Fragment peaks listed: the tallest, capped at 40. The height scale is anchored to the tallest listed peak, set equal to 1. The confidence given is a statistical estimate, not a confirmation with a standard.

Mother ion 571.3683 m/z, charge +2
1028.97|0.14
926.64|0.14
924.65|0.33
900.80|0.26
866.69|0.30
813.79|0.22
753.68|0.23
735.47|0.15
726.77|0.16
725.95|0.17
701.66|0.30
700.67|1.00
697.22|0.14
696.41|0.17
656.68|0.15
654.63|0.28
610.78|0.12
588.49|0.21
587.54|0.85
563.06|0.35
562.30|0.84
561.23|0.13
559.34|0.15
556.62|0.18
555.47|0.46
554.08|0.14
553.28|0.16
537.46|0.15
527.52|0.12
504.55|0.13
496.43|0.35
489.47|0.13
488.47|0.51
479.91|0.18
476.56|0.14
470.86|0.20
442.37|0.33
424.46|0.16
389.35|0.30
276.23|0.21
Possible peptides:
1. IGASLIVVLTR	99%
Molecular formula: C52H96N14O14; Theoretical neutral mass: 1140.7230 Da; Backbone bonds with an ion: 7 of 10; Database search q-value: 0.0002; Stretches of unproven order: I1-A3, T10-R11
Ion assignments: 276.23 [y2]; 389.35 [y3]; 424.46 [b5-H2O]; 442.37 [b5]; 488.47 [y4]; 489.47 [y4 iso1]; 527.52 [a6]; 537.46 [b6-H2O]; 555.47 [b6]; 556.62 [b6 iso1]; 562.30 [precursor-H2O²⁺]; 587.54 [y5]; 588.49 [y5 iso1]; 654.63 [b7]; 700.67 [y6]; 701.66 [y6 iso1]; 753.68 [b8]; 813.79 [y7]; 866.69 [b9]; 900.80 [y8]

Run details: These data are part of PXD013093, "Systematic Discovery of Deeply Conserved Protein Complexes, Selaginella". Sample: Selaginella moellendorffii. Sample details: run type: fraction series; material: green tissue; extract: native protein extract, size exclusion chromatography; fraction: SEC fraction 23. The proteins had been digested by trypsin. Instrument | Orbitrap Fusion Lumos. The fragment scans are low resolution (about ±0.5 m/z).